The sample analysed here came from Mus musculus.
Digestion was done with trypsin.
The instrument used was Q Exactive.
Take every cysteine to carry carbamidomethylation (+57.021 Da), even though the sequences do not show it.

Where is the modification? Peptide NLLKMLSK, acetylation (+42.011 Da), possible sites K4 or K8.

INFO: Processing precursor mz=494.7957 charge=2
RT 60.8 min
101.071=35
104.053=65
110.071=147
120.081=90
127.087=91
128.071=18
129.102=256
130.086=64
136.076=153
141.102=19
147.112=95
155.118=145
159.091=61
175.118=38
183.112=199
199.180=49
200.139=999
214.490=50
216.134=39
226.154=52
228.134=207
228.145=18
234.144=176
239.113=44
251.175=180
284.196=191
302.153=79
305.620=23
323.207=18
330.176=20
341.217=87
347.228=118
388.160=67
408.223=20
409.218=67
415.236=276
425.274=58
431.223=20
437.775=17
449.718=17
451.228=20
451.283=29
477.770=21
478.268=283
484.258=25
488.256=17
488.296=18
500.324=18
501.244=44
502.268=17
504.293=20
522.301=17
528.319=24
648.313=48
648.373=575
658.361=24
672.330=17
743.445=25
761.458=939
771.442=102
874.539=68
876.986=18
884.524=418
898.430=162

Position of the modification: K4. Written out: NLLK(+42.01)MLSK. The site that agrees with y2 at 234.144, y3 at 347.228 and y4 at 478.268 is K4 and not K8.

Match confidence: 99%
Identified fragments: y1 = 147.11, y2 = 234.14, y3 = 347.23, y4 = 478.27, y5 = 648.37, y6 = 761.46, y7 = 874.54, y7++ = 437.78, b2 = 228.13, b3 = 341.22, y1-H2O = 129.10, y1-NH3 = 130.09, y2-H2O = 216.13, y6-H2O = 743.45, b3-H2O = 323.21, a2 = 200.14, LK(+42.01) internal = 284.20, K(+42.01)M internal = 302.15, LK(+42.01)M internal = 415.24, K(+42.01)MLS internal = 502.27, LLK(+42.01)M internal = 528.32, imm(M) = 104.05